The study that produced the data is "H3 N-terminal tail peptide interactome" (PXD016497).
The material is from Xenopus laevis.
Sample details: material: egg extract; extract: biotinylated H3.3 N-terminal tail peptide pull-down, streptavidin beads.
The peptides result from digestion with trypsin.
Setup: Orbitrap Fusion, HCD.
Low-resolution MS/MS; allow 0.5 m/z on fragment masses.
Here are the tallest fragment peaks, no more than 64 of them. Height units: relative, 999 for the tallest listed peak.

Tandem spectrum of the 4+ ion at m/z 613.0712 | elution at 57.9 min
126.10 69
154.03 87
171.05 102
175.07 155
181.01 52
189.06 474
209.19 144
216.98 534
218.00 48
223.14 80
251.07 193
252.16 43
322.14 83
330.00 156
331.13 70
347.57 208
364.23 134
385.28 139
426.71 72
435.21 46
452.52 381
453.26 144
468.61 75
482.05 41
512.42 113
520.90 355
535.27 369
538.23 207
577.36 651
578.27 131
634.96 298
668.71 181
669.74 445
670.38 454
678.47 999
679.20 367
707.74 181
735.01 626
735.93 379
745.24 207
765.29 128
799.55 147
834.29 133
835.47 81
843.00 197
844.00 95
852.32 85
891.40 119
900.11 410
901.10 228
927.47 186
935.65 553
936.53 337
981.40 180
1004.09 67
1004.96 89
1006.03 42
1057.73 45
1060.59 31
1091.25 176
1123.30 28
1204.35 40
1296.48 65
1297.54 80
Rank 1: SEILHANSELSDIHIQSMLRR
Reliability: 99%
Mods: none
Monoisotopic mass: 2448.2543 Da
Bond coverage: 12 of 20
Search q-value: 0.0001
Source protein: acetyl-CoA carboxylase (LOC108715603, A0A1L8HZX3)
Organism: Xenopus laevis
Neutral mass: 2448.256 Da
Order not fixed by the main ion series: S1-E2, L4-H5, H14-R20
Interpreted peaks: 175.07 (y1), 189.06 (a2), 216.98 (b2), 330.00 (b3), 426.71 (b8^2), 452.52 (y7^2 or y11^3), 520.90 (y8^2), 577.36 (y9^2), 634.96 (y10^2), 669.74 (y17^3 or b18^3), 678.47 (y11^2), 707.74 (y18^3), 735.01 (y12^2), 745.24 (y19^3), 765.29 (b7), 799.55 (y13^2), 843.00 (y14^2), 852.32 (b8), 900.11 (y15^2), 935.65 (y16^2), 981.40 (b9), 1296.48 (b12)